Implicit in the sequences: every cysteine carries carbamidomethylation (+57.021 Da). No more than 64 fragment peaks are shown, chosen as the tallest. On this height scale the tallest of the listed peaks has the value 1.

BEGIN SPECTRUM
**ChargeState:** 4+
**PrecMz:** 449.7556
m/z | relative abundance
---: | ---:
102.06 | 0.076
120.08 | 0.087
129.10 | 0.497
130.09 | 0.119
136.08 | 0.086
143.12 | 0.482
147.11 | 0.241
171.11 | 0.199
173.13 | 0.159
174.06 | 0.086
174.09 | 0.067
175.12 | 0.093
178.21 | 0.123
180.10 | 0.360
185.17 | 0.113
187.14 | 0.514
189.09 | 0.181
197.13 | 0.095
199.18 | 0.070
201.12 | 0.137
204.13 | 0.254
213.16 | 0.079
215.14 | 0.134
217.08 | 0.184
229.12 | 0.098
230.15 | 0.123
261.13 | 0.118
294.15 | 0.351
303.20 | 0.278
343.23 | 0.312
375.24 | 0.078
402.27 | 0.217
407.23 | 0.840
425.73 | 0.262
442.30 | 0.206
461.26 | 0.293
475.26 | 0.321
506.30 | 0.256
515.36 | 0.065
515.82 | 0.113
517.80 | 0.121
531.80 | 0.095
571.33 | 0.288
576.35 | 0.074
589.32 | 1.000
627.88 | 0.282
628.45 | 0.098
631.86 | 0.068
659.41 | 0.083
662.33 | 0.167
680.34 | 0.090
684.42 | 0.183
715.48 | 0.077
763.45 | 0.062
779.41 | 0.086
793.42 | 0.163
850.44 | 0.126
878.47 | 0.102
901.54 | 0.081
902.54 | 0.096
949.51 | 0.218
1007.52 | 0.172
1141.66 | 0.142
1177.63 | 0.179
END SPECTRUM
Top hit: GLEDKHIGVIDLVLM[+15.9949]K
Reliability: confident, 99%
Monoisotopic mass: 1794.9914 Da
Precursor mass error: +1.1 ppm
Intensity explained: 55%
Bonds covered: 11 of 15
Precursor neutral mass: 1794.993 Da
Order taken from the database: G1-L2, E3-H6
Fragment ions:
* 147.11 = y1+
* 294.15 = y2+
* 407.23 = y3+
* 506.30 = y4+
* 171.11 = b2+
* 680.34 = b6+
* 793.42 = b7+
* 850.44 = b8+
* 425.73 = b8++
* 949.51 = b9+
* 475.26 = b9++
* 531.80 = b10++
* 1177.63 = b11+
* 589.32 = b11++
* 129.10 = y1-H2O+
* 130.09 = y1-NH3+
* 230.15 = y2-CH4SO+
* 343.23 = y3-CH4SO+
* 442.30 = y4-CH4SO+
* 662.33 = b6-H2O+
* 143.12 = a2+
* 185.17 = internal VI-CO
* 201.12 = internal ID-CO
* 213.16 = internal VI
* 229.12 = internal ID
* 261.13 = internal LM[+15.9949]
* 102.06 = E immonium

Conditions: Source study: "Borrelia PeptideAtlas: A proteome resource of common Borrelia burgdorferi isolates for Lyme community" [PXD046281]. In terms of species, the sample is from Borreliella burgdorferi.